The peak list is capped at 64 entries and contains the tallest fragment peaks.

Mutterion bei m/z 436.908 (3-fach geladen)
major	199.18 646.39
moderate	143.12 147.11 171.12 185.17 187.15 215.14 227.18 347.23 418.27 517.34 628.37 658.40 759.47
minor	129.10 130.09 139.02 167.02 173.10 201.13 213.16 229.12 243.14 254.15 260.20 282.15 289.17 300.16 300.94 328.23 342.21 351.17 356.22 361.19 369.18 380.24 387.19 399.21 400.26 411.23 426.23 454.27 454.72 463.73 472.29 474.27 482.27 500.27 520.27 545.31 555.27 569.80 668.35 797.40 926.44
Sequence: AVVLEELEHGGR (probable)
Mods: none
Molecular formula: C56H93N17O19
Theoretical neutral mass: 1307.6834 Da
From protein: S-adenosylmethionine:tRNA ribosyltransferase-isomerase (queA, A0AAW9K4V4)
Residues: 118-129
Protein's organism: Carnobacterium maltaromaticum
Measured neutral mass: 1307.702 Da
Order not fixed by the main ion series: A1-V2, G10-R12
Fragment annotation:
143.12 → a2
171.12 → b2
289.17 → y3
399.21 → y7²⁺
426.23 → y4
454.72 → y8-H2O²⁺
463.73 → y8²⁺
520.27 → y9²⁺
555.27 → y5
569.80 → y10²⁺
668.35 → y6
797.40 → y7
926.44 → y8

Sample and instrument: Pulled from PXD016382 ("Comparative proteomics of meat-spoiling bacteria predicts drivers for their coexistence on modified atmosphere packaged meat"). Sample conditions: material: bacterial cells; medium: meat simulation medium; time: exponential growth phase. Proteins were subjected to digestion with trypsin. The peptide ions were fragmented by HCD; the mass spectrometer was Q Exactive HF-X.